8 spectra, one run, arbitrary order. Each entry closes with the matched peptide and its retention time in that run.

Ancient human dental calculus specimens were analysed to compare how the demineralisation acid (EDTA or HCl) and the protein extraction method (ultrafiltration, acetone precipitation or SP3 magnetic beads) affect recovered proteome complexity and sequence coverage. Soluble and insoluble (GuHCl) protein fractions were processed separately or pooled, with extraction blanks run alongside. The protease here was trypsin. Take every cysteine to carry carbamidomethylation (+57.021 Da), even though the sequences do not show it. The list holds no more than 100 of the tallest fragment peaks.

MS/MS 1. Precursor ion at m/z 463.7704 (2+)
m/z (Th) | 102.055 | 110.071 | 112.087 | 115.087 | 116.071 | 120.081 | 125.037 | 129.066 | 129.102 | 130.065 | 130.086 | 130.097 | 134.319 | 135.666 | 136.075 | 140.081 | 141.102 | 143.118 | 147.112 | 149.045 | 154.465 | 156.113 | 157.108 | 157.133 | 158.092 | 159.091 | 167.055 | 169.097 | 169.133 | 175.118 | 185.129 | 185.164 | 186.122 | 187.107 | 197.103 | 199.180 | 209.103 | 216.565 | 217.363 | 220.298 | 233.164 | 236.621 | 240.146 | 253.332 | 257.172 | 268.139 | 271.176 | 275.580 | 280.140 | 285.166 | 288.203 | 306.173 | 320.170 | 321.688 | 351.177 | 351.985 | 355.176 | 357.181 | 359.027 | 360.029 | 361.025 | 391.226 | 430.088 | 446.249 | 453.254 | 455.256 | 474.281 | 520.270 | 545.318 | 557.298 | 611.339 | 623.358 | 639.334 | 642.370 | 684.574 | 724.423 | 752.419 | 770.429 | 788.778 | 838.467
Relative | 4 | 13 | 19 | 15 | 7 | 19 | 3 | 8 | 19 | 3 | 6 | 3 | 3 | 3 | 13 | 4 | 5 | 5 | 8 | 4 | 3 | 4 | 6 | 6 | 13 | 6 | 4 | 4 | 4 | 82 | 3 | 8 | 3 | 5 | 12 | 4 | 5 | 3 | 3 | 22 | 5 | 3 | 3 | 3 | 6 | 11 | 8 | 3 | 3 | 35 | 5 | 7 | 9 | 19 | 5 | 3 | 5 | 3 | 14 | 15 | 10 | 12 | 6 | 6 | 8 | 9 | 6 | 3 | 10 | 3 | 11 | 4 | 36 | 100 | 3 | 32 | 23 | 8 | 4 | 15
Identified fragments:
- y1, 175.118
- y2, 288.203
- y3, 474.281
- y4, 545.318
- y5, 642.370
- y5++, 321.688
- b2, 129.066
- b3, 285.166
- b5, 453.254
- b6, 639.334
- b6++, 320.170
- b7, 752.419
- y1-H2O, 157.108
- y1-NH3, 158.092
- y2-NH3, 271.176
- y6-NH3++, 391.226
- y7-NH3, 838.467
- b3-NH3, 268.139
- a3, 257.172
- a6, 611.339
- a7, 724.423
- prec-NH3++, 455.256
- int PA-CO, 141.102
- int PA, 169.097
- int PAW, 355.176
- imm(R-NH3), 112.087
- imm(W), 159.091
Peptide matches:
1. AGRPAWIR (prob. 99%)
Retention time: 14.5 min

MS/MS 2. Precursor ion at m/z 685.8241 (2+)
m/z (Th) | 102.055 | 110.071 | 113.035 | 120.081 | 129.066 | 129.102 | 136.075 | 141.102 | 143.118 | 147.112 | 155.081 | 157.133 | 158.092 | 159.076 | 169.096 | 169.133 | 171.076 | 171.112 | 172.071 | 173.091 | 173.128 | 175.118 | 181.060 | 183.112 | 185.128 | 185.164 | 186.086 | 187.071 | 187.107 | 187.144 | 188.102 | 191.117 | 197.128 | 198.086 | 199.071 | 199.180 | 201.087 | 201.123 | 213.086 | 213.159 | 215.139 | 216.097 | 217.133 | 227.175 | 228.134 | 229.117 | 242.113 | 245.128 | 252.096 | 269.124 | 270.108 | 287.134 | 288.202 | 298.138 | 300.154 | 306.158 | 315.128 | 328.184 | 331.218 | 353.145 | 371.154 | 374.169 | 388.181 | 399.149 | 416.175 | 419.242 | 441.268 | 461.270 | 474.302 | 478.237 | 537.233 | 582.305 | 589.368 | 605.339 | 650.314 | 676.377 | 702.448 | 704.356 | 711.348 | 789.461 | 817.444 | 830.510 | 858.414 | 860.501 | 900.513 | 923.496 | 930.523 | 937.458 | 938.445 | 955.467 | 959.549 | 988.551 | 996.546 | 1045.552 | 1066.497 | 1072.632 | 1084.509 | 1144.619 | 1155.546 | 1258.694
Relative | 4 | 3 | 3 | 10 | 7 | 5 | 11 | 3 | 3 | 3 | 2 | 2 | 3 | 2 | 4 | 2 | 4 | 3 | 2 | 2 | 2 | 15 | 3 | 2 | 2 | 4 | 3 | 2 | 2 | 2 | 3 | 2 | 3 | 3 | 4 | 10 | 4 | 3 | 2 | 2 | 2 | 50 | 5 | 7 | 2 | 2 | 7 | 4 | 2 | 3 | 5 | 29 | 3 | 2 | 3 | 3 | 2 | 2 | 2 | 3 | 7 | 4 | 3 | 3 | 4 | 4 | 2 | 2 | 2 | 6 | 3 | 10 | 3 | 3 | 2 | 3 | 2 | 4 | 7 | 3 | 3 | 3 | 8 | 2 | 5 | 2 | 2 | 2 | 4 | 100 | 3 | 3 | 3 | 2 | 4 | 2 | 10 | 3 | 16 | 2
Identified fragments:
- y1, 175.118
- y2, 306.158
- y3, 419.242
- y4, 582.305
- y5, 711.348
- y6, 858.414
- y7, 955.467
- y7++, 478.237
- y8, 1084.509
- y9, 1155.546
- b2, 216.097
- b3, 287.134
- b4, 416.175
- y1-NH3, 158.092
- y7-H2O, 937.458
- y7-NH3, 938.445
- y8-H2O, 1066.497
- b2-H2O, 198.086
- b2-NH3, 199.071
- b3-H2O, 269.124
- b3-NH3, 270.108
- b4-NH3, 399.149
- a2, 188.102
- a4, 388.181
- int AE-CO, 173.091
- int NA, 186.086
- int AE, 201.087
- int PF-CO, 217.133
- int PF, 245.128
- int AEP, 298.138
- int NAE, 315.128
- int EPF, 374.169
- int PFEY, 537.233
- int PFEYL, 650.314
- imm(E), 102.055
- imm(F), 120.081
- imm(Y), 136.075
Peptide matches:
1. TNAEPFEYLMR (prob. 99%)
Retention time: 43.1 min

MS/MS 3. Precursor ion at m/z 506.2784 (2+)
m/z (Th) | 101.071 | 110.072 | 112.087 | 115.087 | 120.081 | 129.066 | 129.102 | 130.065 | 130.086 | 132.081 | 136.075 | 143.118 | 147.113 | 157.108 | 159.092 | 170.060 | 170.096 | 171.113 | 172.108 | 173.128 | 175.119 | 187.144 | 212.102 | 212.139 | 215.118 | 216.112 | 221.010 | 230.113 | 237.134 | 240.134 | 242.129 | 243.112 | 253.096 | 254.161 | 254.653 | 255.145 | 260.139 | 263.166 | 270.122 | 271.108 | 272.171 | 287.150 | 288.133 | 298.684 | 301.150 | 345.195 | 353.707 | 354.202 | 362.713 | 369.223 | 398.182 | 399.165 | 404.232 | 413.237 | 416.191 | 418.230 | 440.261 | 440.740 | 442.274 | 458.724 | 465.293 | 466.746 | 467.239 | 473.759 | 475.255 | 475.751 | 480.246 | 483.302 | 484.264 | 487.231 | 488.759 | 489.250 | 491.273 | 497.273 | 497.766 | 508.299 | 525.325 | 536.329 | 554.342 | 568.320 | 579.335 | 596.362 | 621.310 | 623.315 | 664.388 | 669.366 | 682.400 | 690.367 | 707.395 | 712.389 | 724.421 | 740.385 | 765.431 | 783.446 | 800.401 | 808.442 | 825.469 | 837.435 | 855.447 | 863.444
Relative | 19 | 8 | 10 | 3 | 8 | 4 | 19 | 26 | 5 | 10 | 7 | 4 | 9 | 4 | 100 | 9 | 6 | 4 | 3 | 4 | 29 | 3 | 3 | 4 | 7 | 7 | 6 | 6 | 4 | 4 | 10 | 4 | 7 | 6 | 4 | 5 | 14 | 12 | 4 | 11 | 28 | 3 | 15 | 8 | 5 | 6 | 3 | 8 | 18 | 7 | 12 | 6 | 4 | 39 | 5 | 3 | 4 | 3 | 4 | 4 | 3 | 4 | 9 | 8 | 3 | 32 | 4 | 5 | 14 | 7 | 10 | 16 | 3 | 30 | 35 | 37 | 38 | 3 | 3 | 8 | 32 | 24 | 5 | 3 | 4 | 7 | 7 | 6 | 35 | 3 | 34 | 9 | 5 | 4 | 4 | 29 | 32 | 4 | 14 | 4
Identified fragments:
- y1, 175.119
- y2, 272.171
- y4, 525.325
- y4++, 263.166
- y5, 596.362
- y5++, 298.684
- y6, 724.421
- y6++, 362.713
- y7, 825.469
- y7++, 413.237
- b2, 288.133
- b3, 416.191
- b4, 487.231
- b6, 740.385
- b7, 837.435
- y1-H2O, 157.108
- y2-H2O, 254.161
- y2-NH3, 255.145
- y4-NH3, 508.299
- y4-NH3++, 254.653
- y5-NH3, 579.335
- y6-NH3, 707.395
- y6-NH3++, 354.202
- y7-NH3, 808.442
- y7-H2O++, 404.232
- b2-H2O, 270.122
- b3-H2O, 398.182
- b3-NH3, 399.165
- a2, 260.139
- a6, 712.389
- prec-H2O++, 497.273
- prec-NH3++, 497.766
- int TQ-H2O, 212.102
- int TQ, 230.113
- int TQA, 301.150
- imm(Q), 101.071
- imm(R-NH3), 112.087
- imm(W), 159.092
Peptide matches:
1. WTQAPRPR (prob. 99%)
Retention time: 7.5 min

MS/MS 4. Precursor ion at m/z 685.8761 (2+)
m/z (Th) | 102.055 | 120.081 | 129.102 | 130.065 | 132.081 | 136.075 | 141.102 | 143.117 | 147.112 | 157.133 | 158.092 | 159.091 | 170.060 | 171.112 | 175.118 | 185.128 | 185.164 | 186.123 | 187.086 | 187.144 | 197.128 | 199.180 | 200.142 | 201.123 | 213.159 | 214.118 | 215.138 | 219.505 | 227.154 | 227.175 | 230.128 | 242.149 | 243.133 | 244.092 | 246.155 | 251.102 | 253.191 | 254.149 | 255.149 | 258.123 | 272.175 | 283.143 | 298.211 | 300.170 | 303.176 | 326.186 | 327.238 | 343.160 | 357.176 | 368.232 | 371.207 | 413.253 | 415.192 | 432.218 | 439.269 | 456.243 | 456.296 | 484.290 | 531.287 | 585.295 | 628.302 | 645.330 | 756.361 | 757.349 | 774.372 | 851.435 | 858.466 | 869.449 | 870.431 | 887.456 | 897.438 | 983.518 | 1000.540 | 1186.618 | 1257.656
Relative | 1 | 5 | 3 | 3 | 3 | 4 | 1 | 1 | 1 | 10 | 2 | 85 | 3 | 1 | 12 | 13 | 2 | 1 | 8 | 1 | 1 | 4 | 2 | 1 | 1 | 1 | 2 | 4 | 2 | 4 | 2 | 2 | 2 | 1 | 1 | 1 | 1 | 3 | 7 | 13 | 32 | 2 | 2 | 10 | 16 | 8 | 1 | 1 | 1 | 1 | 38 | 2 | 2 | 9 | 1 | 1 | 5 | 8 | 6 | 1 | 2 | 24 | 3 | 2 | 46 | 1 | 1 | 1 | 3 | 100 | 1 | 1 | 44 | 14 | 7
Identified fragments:
- y1, 175.118
- y2, 246.155
- y3, 303.176
- y4, 432.218
- y5, 531.287
- y6, 645.330
- y7, 774.372
- y8, 887.456
- y9, 1000.540
- y10, 1186.618
- y11, 1257.656
- b2, 185.128
- b3, 371.207
- b4, 484.290
- y1-NH3, 158.092
- y4-NH3, 415.192
- y6-NH3, 628.302
- y7-H2O, 756.361
- y7-NH3, 757.349
- y8-H2O, 869.449
- y8-NH3, 870.431
- y9-NH3, 983.518
- y10-NH3++, 585.295
- a2, 157.133
- a4, 456.296
- int NV-CO, 186.123
- int IL-CO, 199.180
- int NV, 214.118
- int LE-CO, 215.138
- int IL, 227.175
- int AW-CO, 230.128
- int LE, 243.133
- int EN, 244.092
- int AW, 258.123
- int WI-CO, 272.175
- int WI, 300.170
- int ENV, 343.160
- int LEN, 357.176
- int WIL, 413.253
- int LENV, 456.243
- imm(E), 102.055
- imm(W), 159.091
Peptide matches:
1. IAWILENVEGAR (prob. 99%)
Retention time: 44.7 min

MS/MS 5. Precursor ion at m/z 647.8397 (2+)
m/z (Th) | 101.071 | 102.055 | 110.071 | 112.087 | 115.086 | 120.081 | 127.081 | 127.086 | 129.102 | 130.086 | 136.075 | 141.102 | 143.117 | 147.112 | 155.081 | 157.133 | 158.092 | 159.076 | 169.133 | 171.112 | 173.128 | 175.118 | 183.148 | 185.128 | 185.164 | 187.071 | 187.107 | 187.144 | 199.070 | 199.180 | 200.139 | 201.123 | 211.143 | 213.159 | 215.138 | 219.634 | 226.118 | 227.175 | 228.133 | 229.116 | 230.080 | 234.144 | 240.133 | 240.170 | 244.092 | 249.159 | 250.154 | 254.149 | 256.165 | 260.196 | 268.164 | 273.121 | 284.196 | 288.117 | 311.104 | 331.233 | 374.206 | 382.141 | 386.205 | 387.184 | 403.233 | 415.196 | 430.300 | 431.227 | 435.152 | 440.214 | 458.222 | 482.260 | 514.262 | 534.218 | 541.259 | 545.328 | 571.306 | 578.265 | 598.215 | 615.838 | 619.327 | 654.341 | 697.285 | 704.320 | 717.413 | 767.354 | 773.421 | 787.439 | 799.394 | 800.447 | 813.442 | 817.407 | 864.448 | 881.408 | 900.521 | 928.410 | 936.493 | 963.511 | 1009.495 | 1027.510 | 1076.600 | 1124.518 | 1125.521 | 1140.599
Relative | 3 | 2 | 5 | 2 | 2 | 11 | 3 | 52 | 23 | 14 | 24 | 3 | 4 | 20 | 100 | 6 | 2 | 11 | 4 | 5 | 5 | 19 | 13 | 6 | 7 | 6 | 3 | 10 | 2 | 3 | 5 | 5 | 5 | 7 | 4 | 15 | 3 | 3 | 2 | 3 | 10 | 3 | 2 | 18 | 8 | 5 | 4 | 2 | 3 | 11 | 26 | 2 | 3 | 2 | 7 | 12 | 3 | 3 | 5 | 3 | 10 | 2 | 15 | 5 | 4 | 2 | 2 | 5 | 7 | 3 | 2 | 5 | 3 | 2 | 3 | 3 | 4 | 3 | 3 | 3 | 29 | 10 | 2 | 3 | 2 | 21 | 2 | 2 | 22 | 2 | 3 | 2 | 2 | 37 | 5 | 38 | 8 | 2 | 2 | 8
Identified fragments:
- y1, 147.112
- y2, 260.196
- y3, 331.233
- y4, 430.300
- y5, 545.328
- y7, 717.413
- y8, 864.448
- y9, 1027.510
- y9++, 514.262
- y10, 1140.599
- y11++, 619.327
- b2, 155.081
- b3, 268.164
- b4, 431.227
- b5, 578.265
- y1-H2O, 129.102
- y1-NH3, 130.086
- y8-CH4SO, 800.447
- y9-CH4SO, 963.511
- y9-H2O, 1009.495
- y9-CH4SO++, 482.260
- y10-CH4SO, 1076.600
- b3-H2O, 250.154
- a2, 127.086
- a3, 240.170
- a4, 403.233
- prec-CH4SO++, 615.838
- int VA-CO, 143.117
- int AL-CO, 157.133
- int VA, 171.112
- int PI-CO, 183.148
- int AL, 185.128
- int PI, 211.143
- int VAL, 284.196
- int ATD, 288.117
- int YM[Oxidation], 311.104
- int PIY, 374.206
- int YM[Oxidation]A, 382.141
- int ATDV, 387.184
- int M[Oxidation]ATD, 435.152
- imm(Y), 136.075
Peptide matches:
1. GPIYM[Oxidation]ATDVALK (prob. 99%)
Retention time: 29.2 min

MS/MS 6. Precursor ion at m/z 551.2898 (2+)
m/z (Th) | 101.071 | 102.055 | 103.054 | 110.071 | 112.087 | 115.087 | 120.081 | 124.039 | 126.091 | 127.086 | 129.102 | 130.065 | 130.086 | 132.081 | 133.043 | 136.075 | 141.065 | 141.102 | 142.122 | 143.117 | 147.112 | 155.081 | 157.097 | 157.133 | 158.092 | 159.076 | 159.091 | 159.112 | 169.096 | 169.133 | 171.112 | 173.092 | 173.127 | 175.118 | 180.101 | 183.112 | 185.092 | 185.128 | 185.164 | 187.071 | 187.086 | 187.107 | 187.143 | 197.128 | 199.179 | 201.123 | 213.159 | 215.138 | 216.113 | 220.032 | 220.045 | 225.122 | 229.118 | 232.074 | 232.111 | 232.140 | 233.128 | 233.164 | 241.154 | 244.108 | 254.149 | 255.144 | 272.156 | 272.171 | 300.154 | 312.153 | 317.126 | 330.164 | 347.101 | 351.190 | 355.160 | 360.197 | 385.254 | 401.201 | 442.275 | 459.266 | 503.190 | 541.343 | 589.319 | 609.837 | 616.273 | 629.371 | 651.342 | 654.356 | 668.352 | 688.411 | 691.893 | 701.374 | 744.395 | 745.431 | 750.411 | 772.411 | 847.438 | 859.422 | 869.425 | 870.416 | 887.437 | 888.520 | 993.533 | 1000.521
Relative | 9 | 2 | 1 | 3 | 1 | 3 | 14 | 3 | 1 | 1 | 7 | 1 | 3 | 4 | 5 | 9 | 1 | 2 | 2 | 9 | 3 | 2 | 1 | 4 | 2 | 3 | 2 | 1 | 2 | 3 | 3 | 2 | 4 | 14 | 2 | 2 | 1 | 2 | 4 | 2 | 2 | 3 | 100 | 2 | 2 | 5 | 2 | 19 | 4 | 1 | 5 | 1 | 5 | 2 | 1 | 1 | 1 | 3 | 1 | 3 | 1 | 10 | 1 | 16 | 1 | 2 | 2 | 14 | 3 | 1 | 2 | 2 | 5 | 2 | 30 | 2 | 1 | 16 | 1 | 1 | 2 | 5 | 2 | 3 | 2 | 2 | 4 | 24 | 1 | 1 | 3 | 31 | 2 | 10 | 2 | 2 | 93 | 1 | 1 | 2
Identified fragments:
- y1, 175.118
- y2, 272.171
- y3, 385.254
- y4, 442.275
- y5, 541.343
- y6, 701.374
- y6++, 351.190
- y7, 772.411
- y8, 887.437
- y9, 1000.521
- b2, 215.138
- b3, 330.164
- b4, 401.201
- y1-NH3, 158.092
- y2-NH3, 255.144
- y8-H2O, 869.425
- y8-NH3, 870.416
- b2-H2O, 197.128
- b3-H2O, 312.153
- a2, 187.143
- int VG-CO, 129.102
- int GI-CO, 143.117
- int VG, 157.097
- int DA-CO, 159.076
- int GI, 171.112
- int DA, 187.071
- int LD-CO, 201.123
- int LD, 229.118
- int AC, 232.074
- int LDA, 300.154
- int CVG, 317.126
- int DAC, 347.101
- imm(R-NH3), 112.087
- imm(C(cam)), 133.043
Peptide matches:
1. TLDACVGIPR (prob. 99%)
Retention time: 28.0 min

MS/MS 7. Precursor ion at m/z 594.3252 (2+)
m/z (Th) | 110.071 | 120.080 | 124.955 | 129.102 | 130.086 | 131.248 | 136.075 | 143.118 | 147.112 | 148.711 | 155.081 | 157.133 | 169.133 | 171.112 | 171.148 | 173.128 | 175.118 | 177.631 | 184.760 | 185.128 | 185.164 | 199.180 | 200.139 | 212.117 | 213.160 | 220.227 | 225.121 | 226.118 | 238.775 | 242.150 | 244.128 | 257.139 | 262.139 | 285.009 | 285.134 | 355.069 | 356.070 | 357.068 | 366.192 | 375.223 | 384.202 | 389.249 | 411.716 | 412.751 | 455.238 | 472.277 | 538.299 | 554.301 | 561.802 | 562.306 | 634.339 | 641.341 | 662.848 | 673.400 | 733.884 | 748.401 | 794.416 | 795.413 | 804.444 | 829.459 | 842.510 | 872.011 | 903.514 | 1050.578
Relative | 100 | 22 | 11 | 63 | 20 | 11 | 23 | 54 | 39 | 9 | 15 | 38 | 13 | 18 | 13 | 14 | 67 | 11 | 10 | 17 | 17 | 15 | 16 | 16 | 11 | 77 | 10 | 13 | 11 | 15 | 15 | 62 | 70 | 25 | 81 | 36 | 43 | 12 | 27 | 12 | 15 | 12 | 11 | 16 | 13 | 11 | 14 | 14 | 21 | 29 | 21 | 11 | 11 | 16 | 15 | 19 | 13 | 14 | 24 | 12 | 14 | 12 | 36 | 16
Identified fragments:
- y1, 147.112
- y2, 262.139
- y3, 375.223
- y6, 634.339
- y8, 804.444
- y9, 903.514
- y10, 1050.578
- b2, 285.134
- b3, 384.202
- b4, 455.238
- b6, 641.341
- y1-H2O, 129.102
- y1-NH3, 130.086
- y2-H2O, 244.128
- b3-H2O, 366.192
- b8-H2O, 795.413
- a2, 257.139
- imm(H), 110.071
- imm(F), 120.080
Peptide matches:
1. HFVAVSTALDK (prob. 99%)
Retention time: 20.1 min

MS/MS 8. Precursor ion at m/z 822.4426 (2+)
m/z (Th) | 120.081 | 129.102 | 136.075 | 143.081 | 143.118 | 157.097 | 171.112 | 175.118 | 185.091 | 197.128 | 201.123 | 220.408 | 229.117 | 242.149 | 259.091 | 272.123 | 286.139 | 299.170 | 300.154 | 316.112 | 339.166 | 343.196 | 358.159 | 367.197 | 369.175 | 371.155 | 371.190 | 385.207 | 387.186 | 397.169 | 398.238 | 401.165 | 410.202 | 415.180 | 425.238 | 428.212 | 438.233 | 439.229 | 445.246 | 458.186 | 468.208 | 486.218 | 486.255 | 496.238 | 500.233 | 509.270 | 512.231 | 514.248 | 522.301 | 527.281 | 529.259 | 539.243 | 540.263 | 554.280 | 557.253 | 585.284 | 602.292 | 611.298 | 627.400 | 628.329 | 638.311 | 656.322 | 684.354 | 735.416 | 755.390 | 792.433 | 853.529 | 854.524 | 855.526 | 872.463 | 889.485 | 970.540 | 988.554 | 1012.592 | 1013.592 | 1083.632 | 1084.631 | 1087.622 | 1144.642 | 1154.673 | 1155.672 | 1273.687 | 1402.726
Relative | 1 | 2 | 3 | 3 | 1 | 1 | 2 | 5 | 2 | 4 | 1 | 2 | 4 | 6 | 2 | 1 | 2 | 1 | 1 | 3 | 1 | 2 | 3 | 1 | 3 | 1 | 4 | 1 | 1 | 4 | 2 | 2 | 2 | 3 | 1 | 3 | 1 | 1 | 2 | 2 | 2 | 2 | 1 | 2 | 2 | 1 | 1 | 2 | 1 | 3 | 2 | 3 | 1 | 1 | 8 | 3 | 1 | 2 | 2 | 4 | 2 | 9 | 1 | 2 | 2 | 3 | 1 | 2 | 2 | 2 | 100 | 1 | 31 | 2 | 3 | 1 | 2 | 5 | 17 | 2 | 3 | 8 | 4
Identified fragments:
- y1, 175.118
- y4, 522.301
- y7, 735.416
- y8, 792.433
- y9, 889.485
- y9++, 445.246
- y10, 988.554
- y11, 1087.622
- y12, 1144.642
- y13, 1273.687
- y14, 1402.726
- b2, 143.081
- b3, 242.149
- b4, 371.190
- b5, 500.233
- b6, 557.253
- b7, 656.322
- b8, 755.390
- y9-NH3, 872.463
- b6-H2O, 539.243
- b7-H2O, 638.311
- a4, 343.196
- a6, 529.259
- a7, 628.329
- int GV-CO, 129.102
- int AV-CO, 143.118
- int GV, 157.097
- int AV, 171.112
- int VP, 197.128
- int VE-CO, 201.123
- int VE, 229.117
- int EE, 259.091
- int EGV, 286.139
- int AVE, 300.154
- int EEG, 316.112
- int VEE, 358.159
- int EGVV, 385.207
- int VEEG, 415.180
- int PGGGVA, 439.229
- imm(Y), 136.075
Peptide matches:
1. AAVEEGVVPGGGVAYLR (prob. 99%)
Retention time: 36.1 min